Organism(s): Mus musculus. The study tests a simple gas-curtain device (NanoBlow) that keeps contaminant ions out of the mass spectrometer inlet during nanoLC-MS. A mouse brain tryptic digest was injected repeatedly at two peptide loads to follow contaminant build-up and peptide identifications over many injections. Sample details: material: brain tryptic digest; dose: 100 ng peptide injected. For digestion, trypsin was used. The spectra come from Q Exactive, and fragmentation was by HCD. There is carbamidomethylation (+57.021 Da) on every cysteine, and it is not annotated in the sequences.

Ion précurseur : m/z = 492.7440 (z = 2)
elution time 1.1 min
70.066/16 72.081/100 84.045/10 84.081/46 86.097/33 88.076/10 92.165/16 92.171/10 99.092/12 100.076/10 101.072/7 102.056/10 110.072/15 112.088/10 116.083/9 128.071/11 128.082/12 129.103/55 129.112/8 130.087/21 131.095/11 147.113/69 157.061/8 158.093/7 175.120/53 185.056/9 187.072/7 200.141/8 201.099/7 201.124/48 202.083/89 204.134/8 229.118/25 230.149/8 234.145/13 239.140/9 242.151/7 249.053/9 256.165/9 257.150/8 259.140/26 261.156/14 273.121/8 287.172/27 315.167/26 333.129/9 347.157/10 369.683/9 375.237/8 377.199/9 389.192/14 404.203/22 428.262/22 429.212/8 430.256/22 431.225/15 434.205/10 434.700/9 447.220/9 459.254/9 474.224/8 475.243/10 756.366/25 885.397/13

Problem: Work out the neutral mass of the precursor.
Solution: Take the m/z, subtract 1.00728, multiply what remains by 2, and you get 983.473 Da.

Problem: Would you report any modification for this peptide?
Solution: No, none to report.

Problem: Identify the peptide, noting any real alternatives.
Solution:
- VEEQHTNK (confidence 90%)

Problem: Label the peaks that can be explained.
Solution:
72.08: imm V
84.05: imm E-H2O
84.08: imm K-NH3
101.07: imm Q
102.06: imm E
110.07: imm H
129.10: y1-H2O+
130.09: y1-NH3+
147.11: y1+
201.12: a2+
229.12: b2+
261.16: y2+
369.68: y6-H2O++
434.21: y7-H2O++
434.70: y7-NH3++
756.37: y6+
885.40: y7+

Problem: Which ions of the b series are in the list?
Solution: b2.

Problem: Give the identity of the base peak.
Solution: m/z 72.081 corresponds to imm V, i.e. the immonium ion of valine.

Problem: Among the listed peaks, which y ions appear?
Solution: y1, y2, y6 and y7.

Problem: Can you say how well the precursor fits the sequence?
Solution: Calculated m/z 492.7409 implies an error of +6.3 ppm.